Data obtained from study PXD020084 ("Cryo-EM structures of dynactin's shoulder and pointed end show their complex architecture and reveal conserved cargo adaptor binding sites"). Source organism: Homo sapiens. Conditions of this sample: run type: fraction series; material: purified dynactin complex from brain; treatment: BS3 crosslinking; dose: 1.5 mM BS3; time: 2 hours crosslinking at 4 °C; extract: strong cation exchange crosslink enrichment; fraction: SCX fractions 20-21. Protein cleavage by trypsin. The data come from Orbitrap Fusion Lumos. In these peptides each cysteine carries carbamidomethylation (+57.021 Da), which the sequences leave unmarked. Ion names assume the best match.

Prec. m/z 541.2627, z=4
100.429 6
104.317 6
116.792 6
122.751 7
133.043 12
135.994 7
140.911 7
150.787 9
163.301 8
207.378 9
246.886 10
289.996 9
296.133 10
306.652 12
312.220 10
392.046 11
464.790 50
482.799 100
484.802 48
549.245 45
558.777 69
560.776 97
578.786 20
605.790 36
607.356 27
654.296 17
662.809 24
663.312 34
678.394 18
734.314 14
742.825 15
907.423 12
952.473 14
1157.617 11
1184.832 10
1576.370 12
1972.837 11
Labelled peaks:
- 549.245: y8^2+
- 605.790: y9^2+
- 662.809: y10^2+
- 742.825: y11^2+
- 607.356: b6
- 678.394: b7
- 952.473: b9
- 663.312: b17^3+
- 654.296: y10-NH3^2+
- 734.314: y11-NH3^2+
- 133.043: imm. C(cam)
Best candidate: IVHSGLACNIEEERYSER
Probability: 90%
Mods: only the fixed ones; Molecular formula: C90H144N28O32S; Calculated mass: 2161.0222 Da; Mass error: -0.2 ppm; Matched intensity: 31%; Cleavages seen: 6 of 17; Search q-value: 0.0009; Taxon: Homo sapiens